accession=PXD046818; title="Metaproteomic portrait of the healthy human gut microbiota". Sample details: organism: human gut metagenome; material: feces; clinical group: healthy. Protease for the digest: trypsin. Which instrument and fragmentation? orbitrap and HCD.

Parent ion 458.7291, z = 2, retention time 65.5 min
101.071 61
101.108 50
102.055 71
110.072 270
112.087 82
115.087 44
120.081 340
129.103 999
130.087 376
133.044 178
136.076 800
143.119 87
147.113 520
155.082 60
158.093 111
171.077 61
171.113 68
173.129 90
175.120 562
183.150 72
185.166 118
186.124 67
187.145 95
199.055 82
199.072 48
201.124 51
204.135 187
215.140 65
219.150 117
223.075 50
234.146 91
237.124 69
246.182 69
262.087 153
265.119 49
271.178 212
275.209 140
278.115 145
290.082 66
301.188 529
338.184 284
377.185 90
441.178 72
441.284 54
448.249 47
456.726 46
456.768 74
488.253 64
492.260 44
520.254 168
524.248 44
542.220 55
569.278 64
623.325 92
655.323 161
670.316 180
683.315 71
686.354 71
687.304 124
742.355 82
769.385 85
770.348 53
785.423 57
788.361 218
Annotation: {"147.113": "y1 +K", "234.146": "y2 +S", "520.254": "b4", "683.315": "b5 +Y", "770.348": "b6 +S", "129.103": "y1-18", "130.087": "y1-17", "492.260": "a4", "655.323": "a5", "742.355": "a6", "101.108": "K immonium", "102.055": "E immonium", "112.087": "R-17 immonium", "120.081": "F immonium", "136.076": "Y immonium"}
Possible sequences:
1) REFSYSK (prob. 80%)
Observed mass: 915.444 Da